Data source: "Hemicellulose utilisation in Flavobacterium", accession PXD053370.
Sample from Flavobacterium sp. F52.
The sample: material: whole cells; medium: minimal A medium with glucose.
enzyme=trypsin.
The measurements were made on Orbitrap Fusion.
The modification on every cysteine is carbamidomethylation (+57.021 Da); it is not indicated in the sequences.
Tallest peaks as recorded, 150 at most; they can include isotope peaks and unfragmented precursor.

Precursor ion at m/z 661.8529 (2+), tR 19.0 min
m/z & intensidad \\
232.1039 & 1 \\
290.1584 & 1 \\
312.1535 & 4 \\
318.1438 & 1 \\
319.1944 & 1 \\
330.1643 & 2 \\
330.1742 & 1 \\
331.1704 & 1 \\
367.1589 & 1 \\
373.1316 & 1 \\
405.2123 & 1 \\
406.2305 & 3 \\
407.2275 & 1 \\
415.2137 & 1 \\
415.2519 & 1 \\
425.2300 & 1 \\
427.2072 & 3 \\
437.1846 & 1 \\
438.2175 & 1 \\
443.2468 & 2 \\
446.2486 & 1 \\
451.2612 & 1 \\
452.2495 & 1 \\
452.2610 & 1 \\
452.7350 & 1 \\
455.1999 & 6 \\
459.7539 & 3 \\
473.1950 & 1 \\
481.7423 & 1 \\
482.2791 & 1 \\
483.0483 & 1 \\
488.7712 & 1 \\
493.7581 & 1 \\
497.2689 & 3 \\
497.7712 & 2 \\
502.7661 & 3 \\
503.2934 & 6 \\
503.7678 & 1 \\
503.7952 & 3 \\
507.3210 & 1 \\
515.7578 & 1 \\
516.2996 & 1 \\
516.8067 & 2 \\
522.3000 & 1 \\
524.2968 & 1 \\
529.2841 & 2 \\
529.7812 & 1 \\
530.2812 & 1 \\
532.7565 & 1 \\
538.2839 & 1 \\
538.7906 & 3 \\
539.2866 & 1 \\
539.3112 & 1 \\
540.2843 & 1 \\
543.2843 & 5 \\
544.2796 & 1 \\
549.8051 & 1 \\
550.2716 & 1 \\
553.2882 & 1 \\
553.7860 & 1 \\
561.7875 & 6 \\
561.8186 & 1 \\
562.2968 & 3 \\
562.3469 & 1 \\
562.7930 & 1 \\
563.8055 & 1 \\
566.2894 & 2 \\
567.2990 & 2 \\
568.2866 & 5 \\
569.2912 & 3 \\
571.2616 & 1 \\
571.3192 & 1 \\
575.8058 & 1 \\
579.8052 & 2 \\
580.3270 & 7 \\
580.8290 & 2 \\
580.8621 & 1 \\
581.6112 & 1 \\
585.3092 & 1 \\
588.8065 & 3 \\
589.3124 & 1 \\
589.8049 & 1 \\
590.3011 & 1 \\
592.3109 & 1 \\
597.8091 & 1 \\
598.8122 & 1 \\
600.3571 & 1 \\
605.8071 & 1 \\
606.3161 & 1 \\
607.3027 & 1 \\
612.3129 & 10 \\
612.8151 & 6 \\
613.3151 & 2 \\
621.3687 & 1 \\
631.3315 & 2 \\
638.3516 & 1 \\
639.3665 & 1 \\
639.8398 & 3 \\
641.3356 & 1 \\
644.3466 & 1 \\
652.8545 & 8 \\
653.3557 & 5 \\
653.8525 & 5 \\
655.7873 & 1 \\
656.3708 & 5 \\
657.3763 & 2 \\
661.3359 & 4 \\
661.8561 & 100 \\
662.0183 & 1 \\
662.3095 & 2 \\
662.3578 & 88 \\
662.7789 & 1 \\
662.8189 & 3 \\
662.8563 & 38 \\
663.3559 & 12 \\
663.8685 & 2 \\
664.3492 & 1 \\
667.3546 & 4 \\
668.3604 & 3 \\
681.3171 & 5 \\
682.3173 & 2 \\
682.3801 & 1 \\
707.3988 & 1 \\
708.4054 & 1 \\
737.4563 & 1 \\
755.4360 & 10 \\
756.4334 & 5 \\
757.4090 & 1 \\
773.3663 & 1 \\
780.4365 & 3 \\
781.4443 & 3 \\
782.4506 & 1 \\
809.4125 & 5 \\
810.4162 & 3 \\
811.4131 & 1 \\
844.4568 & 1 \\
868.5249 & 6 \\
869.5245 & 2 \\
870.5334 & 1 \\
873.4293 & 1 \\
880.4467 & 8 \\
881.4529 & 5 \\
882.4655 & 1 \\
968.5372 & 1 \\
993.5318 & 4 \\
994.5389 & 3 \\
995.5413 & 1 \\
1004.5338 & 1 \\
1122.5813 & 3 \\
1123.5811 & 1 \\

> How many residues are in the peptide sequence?
The peptide has 11 residues.

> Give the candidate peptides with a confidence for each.
VTEIAKDDIYR
Confidence: 90%

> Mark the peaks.
451.26: y3+, 566.29: y4+, 681.32: y5+, 809.41: y6+, 405.21: y6++, 880.45: y7+, 993.53: y8+, 497.27: y8++, 1122.58: y9+, 561.79: y9++, 612.31: y10++, 330.16: b3+, 443.25: b4+, 757.41: b7+, 312.15: b3-H2O+, 415.25: a4+, 415.21: internal TEIA, 331.17: b3+ M+1, 497.77: y8++ M+1, 612.82: y10++ M+1, 613.32: y10++ M+2, 682.32: y5+ M+1, 810.42: y6+ M+1, 811.41: y6+ M+2, 881.45: y7+ M+1, 994.54: y8+ M+1, 995.54: y8+ M+2, 1123.58: y9+ M+1

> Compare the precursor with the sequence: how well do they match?
theoretical_mz=661.8512; error=+2.6 ppm.